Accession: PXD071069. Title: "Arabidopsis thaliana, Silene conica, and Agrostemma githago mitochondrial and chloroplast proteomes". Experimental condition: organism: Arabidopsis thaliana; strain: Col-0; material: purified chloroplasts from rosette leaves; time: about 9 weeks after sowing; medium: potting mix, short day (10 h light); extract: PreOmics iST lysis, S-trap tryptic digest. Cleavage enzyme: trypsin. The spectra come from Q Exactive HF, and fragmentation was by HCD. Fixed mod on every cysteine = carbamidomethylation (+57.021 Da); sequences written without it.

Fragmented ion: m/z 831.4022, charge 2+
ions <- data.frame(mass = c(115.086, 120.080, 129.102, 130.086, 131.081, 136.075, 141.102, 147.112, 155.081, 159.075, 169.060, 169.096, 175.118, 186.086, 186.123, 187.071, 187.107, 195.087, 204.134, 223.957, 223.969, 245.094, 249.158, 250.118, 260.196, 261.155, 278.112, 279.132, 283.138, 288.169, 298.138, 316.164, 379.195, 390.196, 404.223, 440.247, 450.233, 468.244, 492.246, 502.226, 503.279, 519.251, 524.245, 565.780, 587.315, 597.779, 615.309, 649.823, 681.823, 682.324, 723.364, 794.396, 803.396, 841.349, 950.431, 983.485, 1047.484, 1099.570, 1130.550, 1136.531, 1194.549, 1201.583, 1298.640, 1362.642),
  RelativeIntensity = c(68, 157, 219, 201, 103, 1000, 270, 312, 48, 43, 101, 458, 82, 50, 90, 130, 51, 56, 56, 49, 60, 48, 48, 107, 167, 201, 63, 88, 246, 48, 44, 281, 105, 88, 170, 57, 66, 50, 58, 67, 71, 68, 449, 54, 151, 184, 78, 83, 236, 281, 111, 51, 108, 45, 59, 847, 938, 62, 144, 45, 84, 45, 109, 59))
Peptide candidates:
1. EGLPAFPM[+15.9949]GNIDQTR: 99%
Calculated monoisotopic mass: 1660.7879 Da
Precursor error: +1.2 ppm
Intensity explained: 54%
Backbone bonds with an ion: 9 of 14
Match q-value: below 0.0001
Precursor neutral mass: 1660.790 Da
Order not shown by the fragments: E1-G2, P4-A5, G9-I11, Q13-T14
Ion assignments:
1047.48  y9
983.49  y9-CH4SO
524.25  y9²⁺
682.32  y12²⁺+i
316.16  int. PAF
681.82  y12²⁺
597.78  y10²⁺
404.22  y3
120.08  F immonium
587.32  a6
1130.55  y10-CH4SO
187.07  b2
1298.64  y12-CH4SO
803.40  y7
379.20  b4-H2O
169.06  b2-H2O
1194.55  y10
649.82  y12-CH4SO²⁺
175.12  y1
615.31  b6
519.25  y4
502.23  y4-NH3
450.23  b5-H2O
1362.64  y12
950.43  y8
492.25  y9-CH4SO²⁺
440.25  a5
565.78  y10-CH4SO²⁺
468.24  b5
1201.58  y11-CH4SO
159.08  a2